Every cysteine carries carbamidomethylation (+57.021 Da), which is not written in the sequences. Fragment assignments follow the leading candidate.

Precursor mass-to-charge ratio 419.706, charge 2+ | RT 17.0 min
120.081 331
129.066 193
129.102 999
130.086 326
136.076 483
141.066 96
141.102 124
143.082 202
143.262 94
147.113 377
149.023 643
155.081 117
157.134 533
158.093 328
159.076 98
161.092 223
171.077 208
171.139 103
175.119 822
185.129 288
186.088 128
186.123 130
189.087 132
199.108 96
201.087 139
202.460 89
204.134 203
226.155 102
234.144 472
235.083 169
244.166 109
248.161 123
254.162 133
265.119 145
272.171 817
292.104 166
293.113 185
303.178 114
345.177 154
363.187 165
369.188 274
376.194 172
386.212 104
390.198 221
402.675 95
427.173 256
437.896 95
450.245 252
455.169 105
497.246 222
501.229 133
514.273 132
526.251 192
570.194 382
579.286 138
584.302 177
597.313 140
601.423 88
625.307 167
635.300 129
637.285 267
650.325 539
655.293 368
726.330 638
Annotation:
y1+ 175.119
y2+ 303.178
y3+ 450.245
y4+ 579.286
y5+ 650.325
y6++ 376.194
b2+ 189.087
y1-NH3+ 158.093
b2-H2O+ 171.077
a2+ 161.092
immonium F 120.081
Potential peptides:
1) STAEFQR (very strong)
Modifications: none
Elemental formula: C35H55N11O13
Calculated mass: 837.3981 Da
Organism: Homo sapiens

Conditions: Source species: Homo sapiens. The sample: strain: LNCaP; material: nuclear lysate. Digestion protease: trypsin. MS instrument: Orbitrap Exploris 480 | fragmentation: HCD.